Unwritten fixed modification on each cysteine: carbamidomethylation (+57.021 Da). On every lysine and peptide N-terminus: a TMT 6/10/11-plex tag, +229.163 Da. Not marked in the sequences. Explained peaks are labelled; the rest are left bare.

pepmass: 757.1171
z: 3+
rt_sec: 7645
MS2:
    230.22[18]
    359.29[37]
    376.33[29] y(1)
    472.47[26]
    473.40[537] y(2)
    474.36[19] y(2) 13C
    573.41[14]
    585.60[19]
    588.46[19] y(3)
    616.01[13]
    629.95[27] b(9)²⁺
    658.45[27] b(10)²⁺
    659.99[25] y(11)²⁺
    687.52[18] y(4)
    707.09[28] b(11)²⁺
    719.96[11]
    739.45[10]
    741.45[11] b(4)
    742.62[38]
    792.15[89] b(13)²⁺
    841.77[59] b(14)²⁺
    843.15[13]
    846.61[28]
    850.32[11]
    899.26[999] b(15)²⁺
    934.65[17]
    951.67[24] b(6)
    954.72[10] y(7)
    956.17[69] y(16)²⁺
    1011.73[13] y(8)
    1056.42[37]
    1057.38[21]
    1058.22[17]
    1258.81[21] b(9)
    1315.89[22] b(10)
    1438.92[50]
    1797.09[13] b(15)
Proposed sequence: EPERPLPPLGPVAVDPK
Assignment confidence: 99%
Also possible: n/a
Modified residues: only the fixed ones
Mass error: +2.1 ppm
Bond coverage: 10 of 16
Protein: UPF0235 protein C15orf40 (C15orf40, Q8WUR7)
Neutral mass: 2268.329 Da
Residues the ladder does not order: P2-R4, P5-L6, P7-L9, V12-A13

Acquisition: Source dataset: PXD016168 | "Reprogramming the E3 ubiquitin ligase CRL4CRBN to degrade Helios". Source species: Homo sapiens. Experimental condition: run type: fraction series; strain: Jurkat; material: cells; health: T-cell acute lymphoblastic leukemia cell line; time: 4 hours; tmt channels: vehicle (DMSO) x3, ALV1 1 µM, ALV2 1 µM; fraction: 20. The protease here was trypsin. Instrument: Orbitrap Fusion Lumos (fragmentation by CID). Expect fragment mass errors of up to 0.5 m/z.